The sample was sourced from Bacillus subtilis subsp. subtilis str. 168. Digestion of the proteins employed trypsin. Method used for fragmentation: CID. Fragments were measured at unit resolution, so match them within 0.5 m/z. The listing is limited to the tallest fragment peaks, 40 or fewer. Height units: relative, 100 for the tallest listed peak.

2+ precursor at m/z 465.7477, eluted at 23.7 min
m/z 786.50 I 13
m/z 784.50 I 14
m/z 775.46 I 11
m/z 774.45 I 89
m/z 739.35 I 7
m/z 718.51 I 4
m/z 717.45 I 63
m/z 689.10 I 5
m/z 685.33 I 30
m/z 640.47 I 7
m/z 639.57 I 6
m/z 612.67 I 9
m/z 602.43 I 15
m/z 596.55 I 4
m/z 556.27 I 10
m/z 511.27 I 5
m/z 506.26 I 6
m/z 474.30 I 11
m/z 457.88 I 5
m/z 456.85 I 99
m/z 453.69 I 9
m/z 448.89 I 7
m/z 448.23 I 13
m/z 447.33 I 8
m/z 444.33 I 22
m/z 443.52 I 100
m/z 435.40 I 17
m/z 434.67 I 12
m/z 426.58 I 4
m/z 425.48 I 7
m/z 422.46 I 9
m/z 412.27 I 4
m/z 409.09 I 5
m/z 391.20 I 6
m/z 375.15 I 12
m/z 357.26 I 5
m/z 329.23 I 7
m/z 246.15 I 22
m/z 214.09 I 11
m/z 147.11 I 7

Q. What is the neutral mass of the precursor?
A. 929.481 Da, found by subtracting 1.00728 from the m/z and multiplying the difference by 2.

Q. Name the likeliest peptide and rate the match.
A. (+57.02)-VGDQVEVK 90%

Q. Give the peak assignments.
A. [(147.11, "y1"), (214.09, "b2"), (246.15, "y2"), (329.23, "b3"), (357.26, "y3-H2O"), (375.15, "y3"), (456.85, "parent-H2O++"), (474.30, "y4"), (556.27, "b5"), (602.43, "y5"), (685.33, "b6"), (717.45, "y6"), (718.51, "y6 M+1"), (774.45, "y7"), (775.46, "y7 M+1"), (784.50, "b7")]